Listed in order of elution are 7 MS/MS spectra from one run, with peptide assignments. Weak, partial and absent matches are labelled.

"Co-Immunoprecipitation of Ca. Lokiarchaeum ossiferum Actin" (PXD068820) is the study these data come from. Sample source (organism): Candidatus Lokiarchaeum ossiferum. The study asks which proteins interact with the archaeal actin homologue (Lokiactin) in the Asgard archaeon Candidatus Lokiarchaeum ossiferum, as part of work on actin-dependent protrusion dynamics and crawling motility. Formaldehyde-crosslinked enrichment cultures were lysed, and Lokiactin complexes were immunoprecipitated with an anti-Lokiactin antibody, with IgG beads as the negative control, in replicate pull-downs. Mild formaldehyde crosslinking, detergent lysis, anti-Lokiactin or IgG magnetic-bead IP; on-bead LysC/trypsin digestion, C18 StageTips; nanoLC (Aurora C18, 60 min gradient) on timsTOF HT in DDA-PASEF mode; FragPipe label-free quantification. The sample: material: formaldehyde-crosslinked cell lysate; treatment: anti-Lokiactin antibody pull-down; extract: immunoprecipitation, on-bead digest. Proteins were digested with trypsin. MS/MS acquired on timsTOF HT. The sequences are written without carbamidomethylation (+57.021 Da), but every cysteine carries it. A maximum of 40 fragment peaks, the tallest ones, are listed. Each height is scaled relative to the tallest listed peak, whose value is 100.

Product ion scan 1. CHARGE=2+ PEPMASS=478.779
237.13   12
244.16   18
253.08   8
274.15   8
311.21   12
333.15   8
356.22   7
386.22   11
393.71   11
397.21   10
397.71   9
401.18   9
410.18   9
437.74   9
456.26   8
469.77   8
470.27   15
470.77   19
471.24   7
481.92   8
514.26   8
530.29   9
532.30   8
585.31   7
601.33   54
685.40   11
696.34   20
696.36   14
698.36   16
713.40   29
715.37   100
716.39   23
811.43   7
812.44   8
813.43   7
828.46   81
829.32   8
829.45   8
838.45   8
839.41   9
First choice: KLNASQAPK
Estimated probability: 75%
Next best: none found
Precursor neutral mass: 955.543 Da
Peak assignments: y2 (244.16) | b8-17^2 (397.21) | internal NASQ (401.18) | precursor-18^2 (469.77) | precursor-17^2 (470.27) | y5 (530.29) | y6 (601.33) | a7 (685.40) | b7-17 (696.36) | b7 (713.40) | y7 (715.37) | y8-17 (811.43) | y8 (828.46)

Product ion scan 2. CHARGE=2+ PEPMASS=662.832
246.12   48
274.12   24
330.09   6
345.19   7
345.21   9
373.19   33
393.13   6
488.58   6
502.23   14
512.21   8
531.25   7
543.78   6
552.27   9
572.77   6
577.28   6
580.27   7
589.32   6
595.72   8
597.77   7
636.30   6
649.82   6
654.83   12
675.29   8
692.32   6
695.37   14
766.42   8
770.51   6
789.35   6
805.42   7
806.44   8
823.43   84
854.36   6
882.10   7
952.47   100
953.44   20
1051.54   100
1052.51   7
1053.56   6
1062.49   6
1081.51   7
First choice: CLVEGAN[-17.0265]GPVTPK
Estimated probability: 70%
Next best: none found
Precursor neutral mass: 1323.649 Da
Peak assignments: a2 (246.12) | b2 (274.12) | a3 (345.19) | y3 (345.21) | b3 (373.19) | b4 (502.23) | y7 (695.37) | y8 (766.42) | y9-18 (805.42) | y9 (823.43) | y10 (952.47) | y11 (1051.54) | b11 (1081.51)

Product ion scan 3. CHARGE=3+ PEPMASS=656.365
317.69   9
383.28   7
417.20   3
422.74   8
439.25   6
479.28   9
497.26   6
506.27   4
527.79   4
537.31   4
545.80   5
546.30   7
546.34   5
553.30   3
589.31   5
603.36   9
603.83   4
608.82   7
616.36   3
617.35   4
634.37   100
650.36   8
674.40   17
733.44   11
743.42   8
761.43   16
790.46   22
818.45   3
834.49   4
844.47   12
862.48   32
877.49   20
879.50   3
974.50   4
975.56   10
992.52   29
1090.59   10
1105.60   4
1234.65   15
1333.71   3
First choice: GLIYRASTLASGVP[+15.9949]SRFR
Estimated probability: 35%
Next best: none found
Precursor neutral mass: 1966.073 Da
Peak assignments: b8-18^2 (422.74) | b9-18^2 (479.28) | internal LIYR (546.34) | y10^2 (553.30) | b5 (603.36) | y11^2 (603.83) | precursor-18^3 (650.36) | b6 (674.40) | a7 (733.44) | b7-18 (743.42) | b7 (761.43) | a8 (834.49) | b8-18 (844.47) | b8 (862.48) | y9-18 (974.50) | b9 (975.56) | y9 (992.52) | y10 (1105.60)

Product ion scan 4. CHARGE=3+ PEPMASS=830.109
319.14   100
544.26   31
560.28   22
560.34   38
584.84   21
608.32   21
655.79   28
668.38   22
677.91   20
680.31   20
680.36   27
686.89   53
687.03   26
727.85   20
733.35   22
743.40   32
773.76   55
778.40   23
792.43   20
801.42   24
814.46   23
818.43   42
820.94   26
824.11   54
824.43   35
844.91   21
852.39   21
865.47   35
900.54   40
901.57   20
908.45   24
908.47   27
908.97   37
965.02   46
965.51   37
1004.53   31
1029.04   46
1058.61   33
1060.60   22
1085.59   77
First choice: NGFIQSLKDDPSQSANLLAEAK[+14.0157]K
Estimated probability: 20%
Next best: NGFIQSLKDDPSQSANLLAE[+14.0157]AKK (15%)
These differ only in where the modification sits.
Precursor neutral mass: 2487.305 Da
Peak assignments under the best match: b3 (319.14) | b5 (560.28) | y5 (560.34) | y11-18^2 (584.84) | y14^2 (743.40) | precursor-18^3 (824.11) | precursor-17^3 (824.43) | b17^2 (908.45) | y18^2 (965.02) | y19^2 (1029.04) | y10 (1058.61) | y20^2 (1085.59)

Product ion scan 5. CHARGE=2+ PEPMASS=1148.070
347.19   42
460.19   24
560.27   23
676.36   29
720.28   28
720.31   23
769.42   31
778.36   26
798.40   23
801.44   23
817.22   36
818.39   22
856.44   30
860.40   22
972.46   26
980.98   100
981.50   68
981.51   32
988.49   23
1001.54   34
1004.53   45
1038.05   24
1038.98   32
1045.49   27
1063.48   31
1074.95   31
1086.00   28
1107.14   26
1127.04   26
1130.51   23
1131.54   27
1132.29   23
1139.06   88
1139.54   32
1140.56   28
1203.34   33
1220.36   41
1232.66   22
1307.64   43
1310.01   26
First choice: SAMSTEIENVNLSLQDTIAEK picked at isotope +2
Estimated probability: 40%
Next best: SAMSTEIEN[+0.9840]VNLSLQDTIAEK picked at isotope +1 (15%)
Deamidation and a 13C precursor both add about 1 Da.
Precursor neutral mass: 2294.125 Da (M+2 peak)
Peak assignments under the best match: y3 (347.19) | b5-18 (460.19) | y6 (676.36) | b7 (720.31) | y9 (1004.53)

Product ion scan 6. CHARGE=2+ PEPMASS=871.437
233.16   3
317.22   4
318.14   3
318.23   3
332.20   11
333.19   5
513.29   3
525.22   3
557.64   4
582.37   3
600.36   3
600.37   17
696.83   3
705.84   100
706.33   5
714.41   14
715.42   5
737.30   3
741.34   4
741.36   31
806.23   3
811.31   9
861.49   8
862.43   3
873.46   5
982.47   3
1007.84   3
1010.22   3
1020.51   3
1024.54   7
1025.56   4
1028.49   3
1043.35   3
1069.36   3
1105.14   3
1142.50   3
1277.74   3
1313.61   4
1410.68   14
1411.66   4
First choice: none found
Precursor neutral mass: 1740.859 Da

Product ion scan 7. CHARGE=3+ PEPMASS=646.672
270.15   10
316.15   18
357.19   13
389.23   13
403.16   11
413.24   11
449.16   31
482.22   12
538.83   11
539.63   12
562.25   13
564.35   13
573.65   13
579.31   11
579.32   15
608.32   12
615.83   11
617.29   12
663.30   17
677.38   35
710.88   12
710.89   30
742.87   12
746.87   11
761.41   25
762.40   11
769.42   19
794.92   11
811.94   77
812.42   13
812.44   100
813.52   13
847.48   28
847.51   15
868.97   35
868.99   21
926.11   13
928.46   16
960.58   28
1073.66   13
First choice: DSITTW[+31.9898]EILAVSLSDKK
Estimated probability: 40%
Next best: none found
Precursor neutral mass: 1936.994 Da
Peak assignments: b3 (316.15) | internal TW[+31.9898]EI (562.25) | y15^3 (579.32) | y6 (677.38) | y12^2 (710.89) | y13^2 (761.41) | y14^2 (811.94) | y14^2+i (812.44) | y8 (847.48) | y9 (960.58) | y10 (1073.66)